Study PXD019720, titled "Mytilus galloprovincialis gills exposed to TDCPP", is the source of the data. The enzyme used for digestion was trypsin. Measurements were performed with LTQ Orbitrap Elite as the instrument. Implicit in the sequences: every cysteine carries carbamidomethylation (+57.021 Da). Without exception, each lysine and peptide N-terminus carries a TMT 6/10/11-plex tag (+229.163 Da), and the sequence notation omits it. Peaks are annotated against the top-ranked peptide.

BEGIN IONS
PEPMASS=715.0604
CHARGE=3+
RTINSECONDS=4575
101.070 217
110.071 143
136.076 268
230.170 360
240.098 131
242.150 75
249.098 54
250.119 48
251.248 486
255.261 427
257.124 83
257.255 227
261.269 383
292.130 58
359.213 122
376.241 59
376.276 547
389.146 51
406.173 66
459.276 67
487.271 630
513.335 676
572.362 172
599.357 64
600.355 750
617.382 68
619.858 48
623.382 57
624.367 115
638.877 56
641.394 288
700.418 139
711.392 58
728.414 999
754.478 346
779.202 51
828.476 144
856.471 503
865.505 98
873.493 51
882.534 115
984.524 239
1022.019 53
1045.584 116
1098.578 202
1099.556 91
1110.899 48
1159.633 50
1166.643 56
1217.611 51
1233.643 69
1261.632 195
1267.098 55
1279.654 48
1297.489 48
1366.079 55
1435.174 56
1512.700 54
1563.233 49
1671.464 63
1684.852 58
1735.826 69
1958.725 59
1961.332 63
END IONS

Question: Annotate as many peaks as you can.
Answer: 376.276 (y1 +K), 513.335 (y2 +H), 641.394 (y3 +Q), 754.478 (y4 +L), 882.534 (y5 +Q), 1159.633 (y7 +NY), 359.213 (b1 +E), 487.271 (b2 +Q), 600.355 (b3 +L), 728.414 (b4 +Q), 856.471 (b5 +Q), 984.524 (b6 +Q), 1098.578 (b7 +N), 1261.632 (b8 +Y), 623.382 (y3-H2O), 624.367 (y3-NH3), 865.505 (y5-NH3), 711.392 (b4-NH3), 459.276 (a2), 572.362 (a3), 700.418 (a4), 828.476 (a5), 1233.643 (a8), 242.150 (QL internal), 257.124 (QQ internal), 292.130 (YQ internal), 406.173 (QNY internal), 101.070 (Imm-Q), 110.071 (Imm-H), 136.076 (Imm-Y), 230.170 (tag ion)

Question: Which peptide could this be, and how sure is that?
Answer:
* EQLQQQNYQLQHK, 99%

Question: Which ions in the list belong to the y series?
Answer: y1, y2, y3, y4, y5 and y7.